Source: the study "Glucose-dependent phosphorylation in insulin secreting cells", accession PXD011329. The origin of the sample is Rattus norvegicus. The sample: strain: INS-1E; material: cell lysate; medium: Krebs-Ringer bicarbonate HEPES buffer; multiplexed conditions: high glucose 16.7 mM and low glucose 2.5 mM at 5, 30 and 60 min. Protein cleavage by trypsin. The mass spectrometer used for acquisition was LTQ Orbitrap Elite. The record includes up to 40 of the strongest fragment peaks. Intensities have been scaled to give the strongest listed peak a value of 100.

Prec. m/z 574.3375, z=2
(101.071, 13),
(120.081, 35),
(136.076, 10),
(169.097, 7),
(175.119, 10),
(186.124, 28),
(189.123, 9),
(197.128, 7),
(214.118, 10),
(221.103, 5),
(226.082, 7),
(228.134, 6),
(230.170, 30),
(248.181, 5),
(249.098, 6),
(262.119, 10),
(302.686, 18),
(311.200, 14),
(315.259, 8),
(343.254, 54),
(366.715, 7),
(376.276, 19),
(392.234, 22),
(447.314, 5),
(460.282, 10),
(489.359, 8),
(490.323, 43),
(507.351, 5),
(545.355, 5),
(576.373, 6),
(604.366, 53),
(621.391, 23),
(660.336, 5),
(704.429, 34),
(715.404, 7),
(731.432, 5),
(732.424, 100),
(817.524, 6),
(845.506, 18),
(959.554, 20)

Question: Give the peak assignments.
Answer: 189.123 = y2; 343.254 = b1; 490.323 = b2; 604.366 = b3; 732.424 = b4; 845.506 = b5; 959.554 = b6; 715.404 = b4-NH3; 315.259 = a1; 576.373 = a3; 704.429 = a4; 186.124 = NV-CO internal; 214.118 = NV internal; 228.134 = IN internal; 262.119 = FN internal; 101.071 = Imm-Q; 120.081 = Imm-F; 230.170 = intact tag

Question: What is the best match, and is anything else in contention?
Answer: [TMT6plex]-LFNQINVA (prob. 99%)

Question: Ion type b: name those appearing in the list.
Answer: b1, b2, b3, b4, b5 and b6.

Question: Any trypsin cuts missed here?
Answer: The peptide contains none.